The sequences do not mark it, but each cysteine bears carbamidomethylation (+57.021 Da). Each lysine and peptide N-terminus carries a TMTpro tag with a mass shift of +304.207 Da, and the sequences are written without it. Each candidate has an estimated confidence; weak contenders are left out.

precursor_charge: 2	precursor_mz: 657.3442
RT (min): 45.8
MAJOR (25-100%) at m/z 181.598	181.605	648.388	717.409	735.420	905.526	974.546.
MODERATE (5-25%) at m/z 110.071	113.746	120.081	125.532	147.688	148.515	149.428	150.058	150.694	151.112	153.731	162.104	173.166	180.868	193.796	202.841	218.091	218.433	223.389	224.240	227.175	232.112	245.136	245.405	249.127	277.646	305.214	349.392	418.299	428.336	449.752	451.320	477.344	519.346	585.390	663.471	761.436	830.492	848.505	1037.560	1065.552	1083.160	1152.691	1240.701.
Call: ITESIGCVM
Reliability: 99%
Not ruled out: none close
Chemical formula: C49[13C]7H97N11[15N]2O18S2
Calculated monoisotopic mass: 1312.6691 Da
Error: +3.6 ppm
Explained intensity: 41%
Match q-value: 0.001
Taxon: Mus musculus
Precursor neutral mass: 1312.674 Da
Termini: one end was not made by the enzyme
What each peak is:
| m/z | ion |
|---|---|
| 150.058 | y1 |
| 249.127 | y2 |
| 418.299 | b1 |
| 519.346 | b2 |
| 648.388 | b3 |
| 735.420 | b4 |
| 848.505 | b5 |
| 905.526 | b6 |
| 1065.552 | b7 |
| 717.409 | b4-18 |
| 830.492 | b5-18 |
| 1037.560 | a7 |
| 305.214 | intact tag |

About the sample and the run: The sample derives from Mus musculus. Reduction, alkylation, SP3 cleanup, trypsin/Lys-C digestion, TMTpro-16plex labelling, pooling, basic pH reverse-phase fractionation (24 fractions, 12 analysed), stage-tip desalting, LC-MS/MS on Orbitrap Eclipse. Proteolysis was carried out with trypsin. Instrument and fragmentation method: Orbitrap Eclipse, HCD.